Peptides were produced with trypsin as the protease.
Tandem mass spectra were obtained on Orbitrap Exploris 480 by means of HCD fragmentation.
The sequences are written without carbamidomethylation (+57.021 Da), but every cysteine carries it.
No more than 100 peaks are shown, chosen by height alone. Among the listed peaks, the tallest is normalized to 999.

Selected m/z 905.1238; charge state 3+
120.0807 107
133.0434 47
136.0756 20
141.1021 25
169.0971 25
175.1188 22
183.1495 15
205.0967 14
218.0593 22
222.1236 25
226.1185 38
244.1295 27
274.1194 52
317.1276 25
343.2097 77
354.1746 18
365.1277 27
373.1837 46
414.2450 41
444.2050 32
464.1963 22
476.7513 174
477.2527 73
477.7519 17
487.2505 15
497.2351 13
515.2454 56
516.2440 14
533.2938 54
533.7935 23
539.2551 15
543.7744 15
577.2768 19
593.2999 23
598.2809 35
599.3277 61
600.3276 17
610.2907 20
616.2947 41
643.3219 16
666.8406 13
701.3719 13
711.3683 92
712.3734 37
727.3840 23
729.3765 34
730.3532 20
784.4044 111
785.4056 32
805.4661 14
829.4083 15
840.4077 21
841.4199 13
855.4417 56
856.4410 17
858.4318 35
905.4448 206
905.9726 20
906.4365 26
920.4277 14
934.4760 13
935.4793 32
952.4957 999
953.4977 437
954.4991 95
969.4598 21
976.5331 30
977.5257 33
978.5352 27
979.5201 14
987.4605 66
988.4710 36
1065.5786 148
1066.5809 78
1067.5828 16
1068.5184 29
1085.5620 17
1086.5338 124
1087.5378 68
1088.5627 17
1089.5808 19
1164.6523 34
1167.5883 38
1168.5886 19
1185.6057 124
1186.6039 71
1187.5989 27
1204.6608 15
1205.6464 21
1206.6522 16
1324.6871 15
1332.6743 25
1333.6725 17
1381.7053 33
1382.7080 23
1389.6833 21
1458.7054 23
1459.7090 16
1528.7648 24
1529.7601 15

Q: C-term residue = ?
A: Arginine [R].

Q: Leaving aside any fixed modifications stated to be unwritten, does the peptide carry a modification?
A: Nope.

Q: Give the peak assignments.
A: {"120.0807": "imm. F", "133.0434": "imm. C(cam)", "141.1021": "int. PA-CO", "169.0971": "int. PA", "175.1188": "y1+", "205.0967": "int. FG", "218.0593": "int. GC", "226.1185": "b3-H2O+", "244.1295": "b3+", "317.1276": "int. GCV", "343.2097": "y3+", "354.1746": "int. PAGQ", "365.1277": "int. FGC", "414.2450": "y4+", "444.2050": "b5+", "464.1963": "int. VFGC", "476.7513": "y10++", "477.2527": "y10++ isotope", "477.7519": "y10++ 2nd isotope", "487.2505": "a6+", "497.2351": "b6-H2O+", "515.2454": "b6+", "516.2440": "b6+ isotope", "533.2938": "y11++", "533.7935": "y11++ isotope", "539.2551": "int. PAGQGQ", "598.2809": "b7-H2O+", "599.3277": "y6+", "600.3276": "y6+ isotope", "616.2947": "b7+", "711.3683": "b8-H2O+", "712.3734": "b8-H2O+ isotope", "727.3840": "y7+", "729.3765": "b8+", "784.4044": "y8+", "785.4056": "y8+ isotope", "840.4077": "b9-H2O+", "855.4417": "y9+", "856.4410": "y9+ isotope", "858.4318": "b9+", "935.4793": "y10-NH3+", "952.4957": "y10+", "953.4977": "y10+ isotope", "954.4991": "y10+ 2nd isotope", "969.4598": "b10-H2O+", "987.4605": "b10+", "988.4710": "b10+ isotope", "1065.5786": "y11+", "1066.5809": "y11+ isotope", "1067.5828": "y11+ 2nd isotope", "1068.5184": "b11-H2O+", "1086.5338": "b11+", "1087.5378": "b11+ isotope", "1164.6523": "y12+", "1167.5883": "b12-H2O+", "1168.5886": "b12-H2O+ isotope", "1185.6057": "b12+", "1186.6039": "b12+ isotope", "1187.5989": "b12+ 2nd isotope", "1324.6871": "y13+", "1332.6743": "b13+", "1333.6725": "b13+ isotope", "1381.7053": "y14+", "1382.7080": "y14+ isotope", "1389.6833": "b14+", "1528.7648": "y15+", "1529.7601": "y15+ isotope"}

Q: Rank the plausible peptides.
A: SGVEAATIEEVVFGCVLPAGQGQAPAR - almost certain

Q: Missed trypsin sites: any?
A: No site was missed.